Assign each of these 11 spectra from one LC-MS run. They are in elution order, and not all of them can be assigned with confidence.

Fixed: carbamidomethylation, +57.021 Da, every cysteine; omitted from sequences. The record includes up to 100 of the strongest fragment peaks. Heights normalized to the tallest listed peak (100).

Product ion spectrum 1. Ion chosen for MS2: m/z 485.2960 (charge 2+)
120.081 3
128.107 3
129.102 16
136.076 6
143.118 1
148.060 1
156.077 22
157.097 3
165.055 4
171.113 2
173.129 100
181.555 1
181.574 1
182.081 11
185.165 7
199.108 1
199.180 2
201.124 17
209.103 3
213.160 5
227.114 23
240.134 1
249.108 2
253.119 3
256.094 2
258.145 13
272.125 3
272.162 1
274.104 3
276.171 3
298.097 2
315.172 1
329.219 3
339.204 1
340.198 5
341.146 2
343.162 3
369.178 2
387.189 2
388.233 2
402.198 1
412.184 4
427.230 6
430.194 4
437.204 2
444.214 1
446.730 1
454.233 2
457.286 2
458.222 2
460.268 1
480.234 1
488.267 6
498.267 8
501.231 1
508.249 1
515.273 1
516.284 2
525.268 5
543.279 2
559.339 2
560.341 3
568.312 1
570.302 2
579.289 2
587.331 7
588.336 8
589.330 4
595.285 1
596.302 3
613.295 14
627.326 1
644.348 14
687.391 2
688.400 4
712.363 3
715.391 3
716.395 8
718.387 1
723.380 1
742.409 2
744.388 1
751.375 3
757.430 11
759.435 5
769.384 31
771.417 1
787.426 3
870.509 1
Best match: VLIGAQGVGR
Match confidence: 90%
Runners-up: none
Intensity explained: 11%; Order not fixed by the main ion series: G7-R10
Fragment assignments:
m/z 185.165: a2
m/z 213.160: b2
m/z 388.233: y4
m/z 516.284: y5
m/z 570.302: y6-NH3
m/z 587.331: y6
m/z 627.326: y7-NH3
m/z 644.348: y7
m/z 757.430: y8
m/z 870.509: y9

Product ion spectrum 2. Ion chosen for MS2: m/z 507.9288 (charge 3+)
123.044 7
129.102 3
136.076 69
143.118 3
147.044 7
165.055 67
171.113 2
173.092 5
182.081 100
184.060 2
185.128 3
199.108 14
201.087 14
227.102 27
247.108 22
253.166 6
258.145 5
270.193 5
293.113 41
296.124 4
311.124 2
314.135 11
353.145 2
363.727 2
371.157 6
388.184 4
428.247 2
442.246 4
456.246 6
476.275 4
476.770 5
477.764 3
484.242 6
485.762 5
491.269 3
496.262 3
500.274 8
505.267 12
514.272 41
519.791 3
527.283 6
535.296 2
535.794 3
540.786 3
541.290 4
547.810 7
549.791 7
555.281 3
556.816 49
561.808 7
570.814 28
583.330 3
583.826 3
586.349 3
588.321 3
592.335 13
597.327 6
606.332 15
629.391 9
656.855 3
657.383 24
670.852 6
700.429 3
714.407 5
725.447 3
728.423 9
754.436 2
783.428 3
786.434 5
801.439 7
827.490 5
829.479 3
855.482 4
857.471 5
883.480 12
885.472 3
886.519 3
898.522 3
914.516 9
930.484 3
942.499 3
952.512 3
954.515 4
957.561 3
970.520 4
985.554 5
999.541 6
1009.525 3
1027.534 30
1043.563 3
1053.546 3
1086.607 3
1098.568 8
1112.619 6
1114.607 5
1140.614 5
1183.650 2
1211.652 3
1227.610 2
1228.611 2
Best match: LRKMGAPESGLAEY
Match confidence: 99%
Runners-up: none
Intensity explained: 60%; Order not fixed by the main ion series: L1-R2, K3-G5
Fragment assignments:
m/z 136.076: immonium Y
m/z 143.118: int GL-CO
m/z 171.113: int GL
m/z 173.092: int AE-CO
m/z 182.081: y1
m/z 185.128: int LA
m/z 199.108: int PE-CO
m/z 201.087: int AE
m/z 227.102: int PE
m/z 253.166: b2-NH3
m/z 258.145: int SGL
m/z 270.193: b2
m/z 293.113: y2-H2O
m/z 296.124: int PES-H2O
m/z 311.124: y2
m/z 314.135: int PES
m/z 371.157: int PESG
m/z 442.246: b8(2+)
m/z 484.242: int PESGL
m/z 485.762: b9(2+)
m/z 505.267: b10-H2O(2+)
m/z 514.272: b10(2+)
m/z 555.281: int PESGLA
m/z 561.808: b11-H2O(2+)
m/z 570.814: b11(2+)
m/z 586.349: b5
m/z 597.327: b12-H2O(2+)
m/z 606.332: b12(2+)
m/z 629.391: a6
m/z 657.383: b6
m/z 670.852: b13(2+)
m/z 754.436: b7
m/z 855.482: a8
m/z 883.480: b8
m/z 952.512: b9-H2O
m/z 970.520: b9
m/z 999.541: a10
m/z 1009.525: b10-H2O
m/z 1027.534: b10
m/z 1112.619: a11
m/z 1140.614: b11
m/z 1211.652: b12

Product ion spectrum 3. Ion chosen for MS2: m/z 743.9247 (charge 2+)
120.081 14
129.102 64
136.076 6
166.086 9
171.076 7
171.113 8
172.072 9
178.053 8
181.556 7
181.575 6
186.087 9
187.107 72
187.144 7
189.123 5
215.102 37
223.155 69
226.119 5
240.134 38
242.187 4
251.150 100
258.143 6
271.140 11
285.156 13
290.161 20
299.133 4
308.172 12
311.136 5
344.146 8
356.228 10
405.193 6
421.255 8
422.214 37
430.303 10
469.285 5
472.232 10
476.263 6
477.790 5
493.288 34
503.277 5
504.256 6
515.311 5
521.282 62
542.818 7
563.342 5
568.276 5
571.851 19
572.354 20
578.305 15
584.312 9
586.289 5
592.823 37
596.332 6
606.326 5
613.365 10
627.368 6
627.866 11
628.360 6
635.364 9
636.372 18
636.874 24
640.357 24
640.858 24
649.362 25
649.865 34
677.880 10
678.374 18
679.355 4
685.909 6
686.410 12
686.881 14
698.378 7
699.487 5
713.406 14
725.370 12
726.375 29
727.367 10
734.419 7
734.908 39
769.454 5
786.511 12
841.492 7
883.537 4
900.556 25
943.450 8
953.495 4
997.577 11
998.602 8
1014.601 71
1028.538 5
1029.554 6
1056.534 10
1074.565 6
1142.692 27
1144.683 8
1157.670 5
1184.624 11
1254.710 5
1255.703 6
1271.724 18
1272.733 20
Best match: DVEKNNSRIKLGL picked at isotope +1
Match confidence: 50%
Runners-up: DVEKNNSRIKLGI picked at isotope +1 (50%)
Fragment assignments under the best match:
m/z 171.113: y2-H2O
m/z 187.107: a2
m/z 189.123: y2
m/z 215.102: b2
m/z 344.146: b3
m/z 430.303: y4
m/z 472.232: b4
m/z 563.342: y10-NH3(2+)
m/z 568.276: b5-H2O
m/z 571.851: y10(2+)
m/z 572.354: y10(2+)+i
m/z 584.312: b10-NH3(2+)
m/z 586.289: b5
m/z 592.823: b10(2+)
m/z 627.368: y11-H2O(2+)
m/z 627.866: y11-NH3(2+)
m/z 636.372: y11(2+)
m/z 636.874: y11(2+)+i
m/z 640.357: b11-H2O(2+)
m/z 640.858: b11-NH3(2+)
m/z 649.362: b11(2+)
m/z 649.865: b11(2+)+i
m/z 677.880: b12(2+)
m/z 685.909: y12(2+)
m/z 686.410: y12(2+)+i
m/z 699.487: y6
m/z 734.419: p-H2O(2+)
m/z 734.908: p-NH3(2+)
m/z 786.511: y7
m/z 883.537: y8-NH3
m/z 900.556: y8
m/z 943.450: b8
m/z 997.577: y9-NH3
m/z 1014.601: y9
m/z 1028.538: a9
m/z 1056.534: b9
m/z 1142.692: y10
m/z 1184.624: b10
m/z 1254.710: y11-NH3
m/z 1255.703: y11-NH3+i
m/z 1271.724: y11
m/z 1272.733: y11+i

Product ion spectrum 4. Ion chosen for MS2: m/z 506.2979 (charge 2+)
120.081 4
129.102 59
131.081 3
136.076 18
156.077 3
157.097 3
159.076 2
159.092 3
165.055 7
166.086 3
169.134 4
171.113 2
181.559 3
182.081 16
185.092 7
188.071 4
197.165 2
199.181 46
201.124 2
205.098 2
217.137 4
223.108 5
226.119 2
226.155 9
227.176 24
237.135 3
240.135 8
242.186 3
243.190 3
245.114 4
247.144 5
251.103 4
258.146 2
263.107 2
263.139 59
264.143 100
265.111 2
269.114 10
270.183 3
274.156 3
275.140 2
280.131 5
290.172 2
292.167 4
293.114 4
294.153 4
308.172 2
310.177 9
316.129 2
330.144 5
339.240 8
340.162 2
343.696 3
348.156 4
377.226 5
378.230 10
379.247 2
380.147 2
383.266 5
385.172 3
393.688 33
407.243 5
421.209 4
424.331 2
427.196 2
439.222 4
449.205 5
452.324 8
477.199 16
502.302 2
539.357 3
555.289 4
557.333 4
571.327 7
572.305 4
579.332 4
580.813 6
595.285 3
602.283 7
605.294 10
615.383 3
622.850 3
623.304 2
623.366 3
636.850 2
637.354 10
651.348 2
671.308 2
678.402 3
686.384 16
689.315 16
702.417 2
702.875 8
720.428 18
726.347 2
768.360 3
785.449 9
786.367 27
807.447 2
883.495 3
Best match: KYPKLISY
Match confidence: 90%
Runners-up: none
Intensity explained: 11%; Order not fixed by the main ion series: P3-I6
Fragment assignments:
m/z 136.076: immonium Y
m/z 182.081: y1
m/z 251.103: y2-H2O
m/z 269.114: y2
m/z 274.156: b2-H2O
m/z 275.140: b2-NH3
m/z 292.167: b2
m/z 407.243: b7-NH3(2+)
m/z 702.417: y6-H2O
m/z 720.428: y6
m/z 883.495: y7

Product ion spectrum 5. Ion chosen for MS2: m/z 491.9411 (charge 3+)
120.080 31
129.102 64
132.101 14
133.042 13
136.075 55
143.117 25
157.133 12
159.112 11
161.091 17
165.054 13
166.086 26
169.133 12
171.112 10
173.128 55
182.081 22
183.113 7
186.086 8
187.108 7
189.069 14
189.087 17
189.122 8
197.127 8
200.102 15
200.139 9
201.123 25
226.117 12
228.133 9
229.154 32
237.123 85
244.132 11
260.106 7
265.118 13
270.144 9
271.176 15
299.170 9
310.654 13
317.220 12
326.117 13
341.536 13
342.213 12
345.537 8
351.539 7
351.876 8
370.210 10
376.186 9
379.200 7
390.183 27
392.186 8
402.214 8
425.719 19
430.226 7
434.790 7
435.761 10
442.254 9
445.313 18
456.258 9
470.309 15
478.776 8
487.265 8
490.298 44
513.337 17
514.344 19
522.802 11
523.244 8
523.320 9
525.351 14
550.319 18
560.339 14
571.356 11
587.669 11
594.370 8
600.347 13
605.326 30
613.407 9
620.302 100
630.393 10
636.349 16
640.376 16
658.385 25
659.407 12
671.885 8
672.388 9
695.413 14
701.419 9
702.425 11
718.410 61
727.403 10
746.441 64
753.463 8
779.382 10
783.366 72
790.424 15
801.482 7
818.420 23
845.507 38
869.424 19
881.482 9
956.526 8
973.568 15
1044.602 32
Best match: MGAGIAQVSVDKGLK
Match confidence: 90%
Runners-up: none
Intensity explained: 18%; Order not fixed by the main ion series: G4-I5, G13-K15
Fragment assignments:
m/z 129.102: y1-H2O
m/z 159.112: y3(2+)
m/z 189.069: b2
m/z 260.106: b3
m/z 317.220: y3
m/z 445.313: y4
m/z 478.776: y9-NH3(2+)
m/z 522.802: y10(2+)
m/z 560.339: y5
m/z 659.407: y6
m/z 671.885: y14(2+)
m/z 672.388: y14(2+)+i
m/z 746.441: y7
m/z 845.507: y8
m/z 973.568: y9
m/z 1044.602: y10

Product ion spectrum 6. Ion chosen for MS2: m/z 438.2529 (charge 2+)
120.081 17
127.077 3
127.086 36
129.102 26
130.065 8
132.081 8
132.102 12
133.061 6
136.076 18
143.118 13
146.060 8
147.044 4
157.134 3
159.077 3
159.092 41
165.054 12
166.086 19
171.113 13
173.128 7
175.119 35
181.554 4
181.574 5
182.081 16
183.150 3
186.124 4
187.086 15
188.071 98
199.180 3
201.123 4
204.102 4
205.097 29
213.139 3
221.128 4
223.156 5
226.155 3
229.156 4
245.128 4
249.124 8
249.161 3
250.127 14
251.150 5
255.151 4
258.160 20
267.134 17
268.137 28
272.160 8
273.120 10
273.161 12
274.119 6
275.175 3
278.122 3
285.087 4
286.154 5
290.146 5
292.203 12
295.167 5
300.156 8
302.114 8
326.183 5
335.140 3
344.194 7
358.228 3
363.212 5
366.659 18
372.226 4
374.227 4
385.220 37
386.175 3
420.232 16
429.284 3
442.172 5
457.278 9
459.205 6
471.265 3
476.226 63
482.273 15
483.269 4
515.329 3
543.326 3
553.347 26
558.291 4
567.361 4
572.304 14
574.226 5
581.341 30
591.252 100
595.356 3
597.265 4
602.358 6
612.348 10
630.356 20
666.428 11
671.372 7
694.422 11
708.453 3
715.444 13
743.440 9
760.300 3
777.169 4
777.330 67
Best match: not identified

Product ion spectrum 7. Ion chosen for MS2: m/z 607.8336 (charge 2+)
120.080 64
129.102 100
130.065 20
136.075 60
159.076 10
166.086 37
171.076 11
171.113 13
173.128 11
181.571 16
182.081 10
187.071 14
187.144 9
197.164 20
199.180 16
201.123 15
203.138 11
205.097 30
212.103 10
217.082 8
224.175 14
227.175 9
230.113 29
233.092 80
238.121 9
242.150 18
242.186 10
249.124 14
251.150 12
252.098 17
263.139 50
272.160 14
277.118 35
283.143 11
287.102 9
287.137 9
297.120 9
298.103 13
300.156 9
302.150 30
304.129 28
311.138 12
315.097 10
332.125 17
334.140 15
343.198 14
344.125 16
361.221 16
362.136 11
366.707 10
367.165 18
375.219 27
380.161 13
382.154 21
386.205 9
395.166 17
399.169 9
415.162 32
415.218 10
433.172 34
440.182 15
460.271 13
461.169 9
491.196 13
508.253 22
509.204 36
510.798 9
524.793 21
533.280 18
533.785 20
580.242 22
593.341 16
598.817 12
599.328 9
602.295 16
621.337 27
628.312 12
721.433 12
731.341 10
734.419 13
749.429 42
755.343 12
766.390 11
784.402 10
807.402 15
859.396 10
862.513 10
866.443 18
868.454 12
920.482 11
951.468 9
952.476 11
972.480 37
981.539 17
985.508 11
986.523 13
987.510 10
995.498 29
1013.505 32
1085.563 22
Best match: KLLQEHLGEF picked at isotope +1
Match confidence: 99%
Runners-up: none
Intensity explained: 25%; Order not fixed by the main ion series: none
Fragment assignments:
m/z 120.080: immonium F
m/z 166.086: y1
m/z 224.175: b2-H2O
m/z 242.186: b2
m/z 277.118: y2-H2O
m/z 300.156: int LGE
m/z 334.140: y3-H2O
m/z 366.707: b6-NH3(2+)
m/z 375.219: b6(2+)
m/z 395.166: int QEH
m/z 460.271: b8(2+)
m/z 508.253: int LQEH
m/z 524.793: b9(2+)
m/z 598.817: p-NH3(2+)
m/z 602.295: y5
m/z 721.433: a6
m/z 731.341: y6
m/z 749.429: b6
m/z 859.396: y7
m/z 862.513: b7
m/z 972.480: y8
m/z 1085.563: y9

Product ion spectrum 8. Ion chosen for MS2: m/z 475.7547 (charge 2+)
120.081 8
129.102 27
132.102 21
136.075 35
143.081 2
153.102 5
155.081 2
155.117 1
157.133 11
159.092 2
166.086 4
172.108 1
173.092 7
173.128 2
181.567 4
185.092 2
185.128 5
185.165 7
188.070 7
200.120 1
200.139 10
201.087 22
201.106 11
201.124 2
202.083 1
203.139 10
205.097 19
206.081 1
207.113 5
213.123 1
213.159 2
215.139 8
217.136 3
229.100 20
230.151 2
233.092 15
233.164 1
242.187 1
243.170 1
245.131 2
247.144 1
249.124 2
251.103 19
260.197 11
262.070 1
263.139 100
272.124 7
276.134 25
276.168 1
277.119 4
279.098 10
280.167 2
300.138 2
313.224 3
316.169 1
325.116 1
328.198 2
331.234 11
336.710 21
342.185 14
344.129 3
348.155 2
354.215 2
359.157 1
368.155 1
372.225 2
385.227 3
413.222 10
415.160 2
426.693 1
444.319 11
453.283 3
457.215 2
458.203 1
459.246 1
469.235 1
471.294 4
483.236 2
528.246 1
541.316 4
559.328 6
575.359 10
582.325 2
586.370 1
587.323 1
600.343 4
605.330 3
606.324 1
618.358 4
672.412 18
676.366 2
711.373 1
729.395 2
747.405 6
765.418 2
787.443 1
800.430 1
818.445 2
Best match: YDPMIAKL
Match confidence: 99%
Runners-up: none
Intensity explained: 32%; Order not fixed by the main ion series: none
Fragment assignments:
m/z 132.102: y1
m/z 136.075: immonium Y
m/z 242.187: y2-H2O
m/z 243.170: y2-NH3
m/z 251.103: a2
m/z 260.197: y2
m/z 279.098: b2
m/z 313.224: y3-H2O
m/z 316.169: int MIA
m/z 328.198: y6-NH3(2+)
m/z 331.234: y3
m/z 336.710: y6(2+)
m/z 342.185: int PMI
m/z 344.129: int DPM
m/z 348.155: a3
m/z 413.222: int PMIA
m/z 444.319: y4
m/z 457.215: int DPMI
m/z 541.316: int PMIAK
m/z 575.359: y5
m/z 672.412: y6
m/z 787.443: y7

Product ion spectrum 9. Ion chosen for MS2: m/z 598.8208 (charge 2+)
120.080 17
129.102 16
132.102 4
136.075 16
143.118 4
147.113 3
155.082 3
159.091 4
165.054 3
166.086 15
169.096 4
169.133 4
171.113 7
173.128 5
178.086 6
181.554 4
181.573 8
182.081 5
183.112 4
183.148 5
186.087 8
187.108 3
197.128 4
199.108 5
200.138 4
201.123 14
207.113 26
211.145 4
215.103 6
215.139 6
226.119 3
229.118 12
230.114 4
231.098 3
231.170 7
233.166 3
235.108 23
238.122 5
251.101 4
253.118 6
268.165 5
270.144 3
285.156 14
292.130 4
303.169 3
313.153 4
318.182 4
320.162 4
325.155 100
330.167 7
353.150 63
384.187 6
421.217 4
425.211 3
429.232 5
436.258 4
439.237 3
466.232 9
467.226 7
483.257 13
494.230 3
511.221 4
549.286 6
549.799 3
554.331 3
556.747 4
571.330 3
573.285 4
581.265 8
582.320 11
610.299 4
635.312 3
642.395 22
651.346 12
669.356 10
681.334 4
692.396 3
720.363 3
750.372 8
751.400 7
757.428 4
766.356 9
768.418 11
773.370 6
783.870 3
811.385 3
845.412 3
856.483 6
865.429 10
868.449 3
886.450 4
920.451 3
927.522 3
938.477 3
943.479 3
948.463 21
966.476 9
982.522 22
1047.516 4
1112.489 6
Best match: LDTHPAMVTVL
Match confidence: 90%
Runners-up: none
Intensity explained: 14%; Order not fixed by the main ion series: L1-D2, P5-A6
Fragment assignments:
m/z 132.102: y1
m/z 201.123: a2
m/z 229.118: b2
m/z 231.170: y2
m/z 330.167: b3
m/z 467.226: b4
m/z 635.312: b6
m/z 766.356: b7
m/z 865.429: b8
m/z 938.477: a9
m/z 948.463: b9-H2O
m/z 966.476: b9
m/z 1047.516: b10-H2O

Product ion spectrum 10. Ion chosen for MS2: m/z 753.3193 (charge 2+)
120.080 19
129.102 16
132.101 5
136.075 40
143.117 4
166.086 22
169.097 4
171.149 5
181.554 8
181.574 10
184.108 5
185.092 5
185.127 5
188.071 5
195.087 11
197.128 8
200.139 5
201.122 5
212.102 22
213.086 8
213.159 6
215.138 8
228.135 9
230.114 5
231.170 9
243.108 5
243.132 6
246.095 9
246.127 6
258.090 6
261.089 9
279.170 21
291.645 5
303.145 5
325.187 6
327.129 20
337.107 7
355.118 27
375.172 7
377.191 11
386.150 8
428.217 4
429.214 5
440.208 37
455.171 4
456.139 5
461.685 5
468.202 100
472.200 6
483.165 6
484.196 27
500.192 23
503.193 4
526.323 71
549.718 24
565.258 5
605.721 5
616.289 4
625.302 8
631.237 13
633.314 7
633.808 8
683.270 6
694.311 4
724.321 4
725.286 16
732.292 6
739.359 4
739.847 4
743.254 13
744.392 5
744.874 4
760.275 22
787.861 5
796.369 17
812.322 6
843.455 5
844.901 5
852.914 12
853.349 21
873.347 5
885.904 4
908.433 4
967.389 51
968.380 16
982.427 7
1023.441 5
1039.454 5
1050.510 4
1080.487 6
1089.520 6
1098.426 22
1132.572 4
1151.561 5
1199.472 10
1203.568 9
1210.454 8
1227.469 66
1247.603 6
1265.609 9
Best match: HGCIPCQNMELF
Match confidence: 99%
Runners-up: none
Intensity explained: 46%; Order not fixed by the main ion series: H1-G2
Fragment assignments:
m/z 120.080: immonium F
m/z 166.086: y1
m/z 195.087: b2
m/z 279.170: y2
m/z 337.107: b3-H2O
m/z 355.118: b3
m/z 386.150: int PCQ
m/z 440.208: a4
m/z 468.202: b4
m/z 484.196: b8(2+)
m/z 500.192: int PCQN
m/z 503.193: int QNME
m/z 549.718: b9(2+)
m/z 565.258: b5
m/z 605.721: b10-NH3(2+)
m/z 725.286: b6
m/z 760.275: int PCQNME
m/z 853.349: b7
m/z 967.389: b8
m/z 1098.426: b9
m/z 1199.472: a10
m/z 1227.469: b10

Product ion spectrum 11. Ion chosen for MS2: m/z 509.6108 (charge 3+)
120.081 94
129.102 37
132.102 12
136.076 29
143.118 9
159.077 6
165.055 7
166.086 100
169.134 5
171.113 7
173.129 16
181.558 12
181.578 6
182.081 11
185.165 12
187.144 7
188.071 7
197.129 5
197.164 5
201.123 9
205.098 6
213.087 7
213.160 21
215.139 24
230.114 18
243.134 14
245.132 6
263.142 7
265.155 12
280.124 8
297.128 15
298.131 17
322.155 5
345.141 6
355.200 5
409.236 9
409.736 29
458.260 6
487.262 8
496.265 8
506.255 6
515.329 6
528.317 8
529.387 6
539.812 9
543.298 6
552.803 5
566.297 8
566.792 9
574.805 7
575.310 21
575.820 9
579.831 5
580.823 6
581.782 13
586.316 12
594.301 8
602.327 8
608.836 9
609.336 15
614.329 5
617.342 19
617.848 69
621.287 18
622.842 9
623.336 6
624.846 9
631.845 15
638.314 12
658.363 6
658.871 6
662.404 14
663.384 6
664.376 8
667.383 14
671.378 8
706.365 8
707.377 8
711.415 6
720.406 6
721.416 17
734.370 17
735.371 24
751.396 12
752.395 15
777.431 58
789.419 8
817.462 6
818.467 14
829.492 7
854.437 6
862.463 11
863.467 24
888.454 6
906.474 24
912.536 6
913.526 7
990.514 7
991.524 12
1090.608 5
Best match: YWRDIKQTGIVF picked at isotope +1
Match confidence: 99%
Runners-up: none
Intensity explained: 31%; Order not fixed by the main ion series: Y1-R3, T8-G9
Fragment assignments:
m/z 120.081: immonium F
m/z 136.076: immonium Y
m/z 166.086: y1
m/z 265.155: y2
m/z 322.155: a2
m/z 506.255: b3
m/z 566.297: b9-NH3(2+)
m/z 574.805: b9(2+)
m/z 575.310: b9(2+)+i
m/z 579.831: y10-H2O(2+)
m/z 621.287: b4
m/z 622.842: b10-NH3(2+)
m/z 664.376: y6
m/z 734.370: b5
m/z 735.371: b5+i
m/z 862.463: b6
m/z 863.467: b6+i
m/z 990.514: b7
m/z 991.524: b7+i

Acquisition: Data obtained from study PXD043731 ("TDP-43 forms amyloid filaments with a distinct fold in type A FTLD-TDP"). Organism of origin: Homo sapiens. Proteolytic enzyme: chymotrypsin. MS2 spectra: HCD, acquired on Orbitrap Eclipse.